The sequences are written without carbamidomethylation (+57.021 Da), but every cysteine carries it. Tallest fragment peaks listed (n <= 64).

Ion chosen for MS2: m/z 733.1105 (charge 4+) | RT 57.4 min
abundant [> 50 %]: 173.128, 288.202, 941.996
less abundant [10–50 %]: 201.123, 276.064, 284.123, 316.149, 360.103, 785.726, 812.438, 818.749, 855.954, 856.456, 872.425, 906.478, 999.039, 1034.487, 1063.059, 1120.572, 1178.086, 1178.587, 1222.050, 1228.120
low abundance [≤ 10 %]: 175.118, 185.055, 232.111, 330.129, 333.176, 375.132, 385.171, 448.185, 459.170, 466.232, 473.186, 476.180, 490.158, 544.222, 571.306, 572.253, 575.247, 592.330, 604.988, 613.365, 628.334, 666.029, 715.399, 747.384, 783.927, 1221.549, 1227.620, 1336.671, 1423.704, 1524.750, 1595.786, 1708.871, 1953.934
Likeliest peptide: SLDCVDDELATSGHFVWVREPLDLR
Assignment confidence: confident, 99%
Molecular formula: C128H197N35O42S
Monoisotopic mass: 2928.4076 Da
Precursor mass error: +1.8 ppm
Explained intensity: 82%
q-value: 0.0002
Species: Mycolicibacterium smegmatis
Marked peaks: 175.118 [y1]; 288.202 [y2]; 613.365 [y5]; 592.330 [y9^2+]; 715.399 [y11^2+]; 783.927 [y12^2+]; 812.438 [y13^2+]; 855.954 [y14^2+]; 906.478 [y15^2+]; 941.996 [y16^2+]; 628.334 [y16^3+]; 666.029 [y17^3+]; 1063.059 [y18^2+]; 1120.572 [y19^2+]; 747.384 [y19^3+]; 1178.086 [y20^2+]; 785.726 [y20^3+]; 1227.620 [y21^2+]; 818.749 [y21^3+]; 201.123 [b2]; 316.149 [b3]; 476.180 [b4]; 575.247 [b5]; 173.128 [a2]; 448.185 [a4]; 276.064 [int DC]; 330.129 [int VDD]; 360.103 [int DDE]; 375.132 [int DCV]; 459.170 [int VDDE]; 473.186 [int DDEL]; 490.158 [int DCVD]; 856.456 [y14^2+ iso1]; 1178.587 [y20^2+ iso1]; 1228.120 [y21^2+ iso1]

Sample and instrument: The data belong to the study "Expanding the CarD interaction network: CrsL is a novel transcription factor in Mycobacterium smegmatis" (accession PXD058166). Sample origin: Mycolicibacterium smegmatis. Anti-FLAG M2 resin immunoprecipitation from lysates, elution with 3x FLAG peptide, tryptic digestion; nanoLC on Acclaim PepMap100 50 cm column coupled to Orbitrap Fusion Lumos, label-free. Conditions of this sample: material: cells; genotype: CarD-FLAG; treatment: anhydrotetracycline induction; dose: 1 ng/mL anhydrotetracycline; time: exponential phase (6 h); medium: Middlebrook 7H9 with 0.2% glycerol and 0.05% Tween 80; extract: anti-FLAG immunoprecipitation eluate. Protease used: trypsin. Instrument and fragmentation method: Orbitrap Fusion Lumos, HCD.